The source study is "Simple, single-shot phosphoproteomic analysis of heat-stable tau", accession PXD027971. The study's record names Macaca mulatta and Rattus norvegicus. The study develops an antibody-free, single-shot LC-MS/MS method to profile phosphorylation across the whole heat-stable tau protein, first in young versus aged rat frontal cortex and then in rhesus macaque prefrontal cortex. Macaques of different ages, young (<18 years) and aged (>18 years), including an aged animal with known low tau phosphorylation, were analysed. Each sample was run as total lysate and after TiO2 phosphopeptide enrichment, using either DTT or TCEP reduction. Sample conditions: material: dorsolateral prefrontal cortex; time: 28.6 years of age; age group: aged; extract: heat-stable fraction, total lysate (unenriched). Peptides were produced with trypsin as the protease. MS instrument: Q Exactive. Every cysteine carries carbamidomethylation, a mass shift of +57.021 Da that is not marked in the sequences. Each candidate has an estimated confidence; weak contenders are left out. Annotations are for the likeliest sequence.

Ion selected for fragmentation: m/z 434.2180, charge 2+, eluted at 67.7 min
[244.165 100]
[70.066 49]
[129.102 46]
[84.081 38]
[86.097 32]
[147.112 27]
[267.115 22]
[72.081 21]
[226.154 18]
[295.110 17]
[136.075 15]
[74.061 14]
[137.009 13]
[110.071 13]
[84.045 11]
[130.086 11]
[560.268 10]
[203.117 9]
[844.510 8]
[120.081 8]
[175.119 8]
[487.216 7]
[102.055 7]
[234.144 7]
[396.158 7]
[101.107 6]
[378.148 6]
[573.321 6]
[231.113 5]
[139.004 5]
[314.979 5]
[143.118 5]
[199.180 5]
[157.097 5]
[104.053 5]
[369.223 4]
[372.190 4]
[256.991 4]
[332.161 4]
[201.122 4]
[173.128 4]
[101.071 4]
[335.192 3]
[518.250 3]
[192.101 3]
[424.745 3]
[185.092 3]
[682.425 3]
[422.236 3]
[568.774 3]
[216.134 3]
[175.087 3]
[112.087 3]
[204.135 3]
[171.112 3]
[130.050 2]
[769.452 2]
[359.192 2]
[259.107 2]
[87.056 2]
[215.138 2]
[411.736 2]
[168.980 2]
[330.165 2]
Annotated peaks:
m/z 147.112: y1
m/z 244.165: y2
m/z 359.192: y3
m/z 573.321: y5
m/z 295.110: b2
m/z 396.158: b3
m/z 129.102: y1-H2O
m/z 130.086: y1-NH3
m/z 226.154: y2-H2O
m/z 231.113: b2-CH4SO
m/z 332.161: b3-CH4SO
m/z 378.148: b3-H2O
m/z 560.268: b5-CH4SO
m/z 267.115: a2
m/z 215.138: internal TI
m/z 330.165: internal TID
m/z 70.066: Imm-P
m/z 74.061: Imm-T
m/z 84.081: Imm-K-NH3
m/z 86.097: Imm-L/I
m/z 101.107: Imm-K
m/z 104.053: Imm-M
m/z 120.081: Imm-F
Putative peptide: M[Oxidation]FTIDPK - 0.99
Modifications: oxidation on M1
Precursor error: +0.8 ppm
Intensity explained: 67%
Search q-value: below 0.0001